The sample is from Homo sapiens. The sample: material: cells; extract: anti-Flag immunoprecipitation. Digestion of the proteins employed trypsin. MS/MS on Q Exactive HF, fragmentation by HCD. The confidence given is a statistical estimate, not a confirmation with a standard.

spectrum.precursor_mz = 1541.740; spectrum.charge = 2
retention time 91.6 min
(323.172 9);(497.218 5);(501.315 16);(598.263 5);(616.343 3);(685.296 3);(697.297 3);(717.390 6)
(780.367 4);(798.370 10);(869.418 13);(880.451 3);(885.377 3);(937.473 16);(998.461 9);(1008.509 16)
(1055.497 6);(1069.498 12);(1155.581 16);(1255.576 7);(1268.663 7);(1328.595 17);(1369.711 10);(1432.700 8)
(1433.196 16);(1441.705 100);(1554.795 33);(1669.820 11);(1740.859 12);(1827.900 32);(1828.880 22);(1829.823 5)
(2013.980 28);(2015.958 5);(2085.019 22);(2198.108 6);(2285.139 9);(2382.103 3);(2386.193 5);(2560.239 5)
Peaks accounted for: y4 (501.315), y5 (616.343), y6 (717.390), y7 (880.451), y8 (937.473), y9 (1008.509), y10 (1155.581), y11 (1268.663), y12 (1369.711), y14 (1554.795), y15 (1669.820), y16 (1740.859), y17 (1827.900), y18 (2013.980), y19 (2085.019), y20 (2198.108), y21 (2285.139), y22 (2386.193), y23 (2560.239), y26++ (1441.705), b6 (697.297), b8 (885.377), b9 (998.461), b10 (1069.498), b11 (1255.576), y26-H2O++ (1432.700), y26-NH3++ (1433.196), PPQ internal (323.172), PPQC(+71.04) internal (497.218), PPQC(+71.04)T internal (598.263), PPQC(+71.04)TS internal (685.296)
Assignment: AEPPQC(+71.04)TSLAWSADGQTLFAGYTDNLVR 90%
Modifications: propionamide on C6 | Elemental formula: C135H204N36O45S | Calculated mass: 3081.4502 Da | Backbone bonds with an ion: 20 of 27 | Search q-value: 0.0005 | Species: Homo sapiens | Measured neutral mass: 3081.465 Da | Residues whose order the peaks leave open: A1-E2, P3-Q5, G15-Q16, N25-R28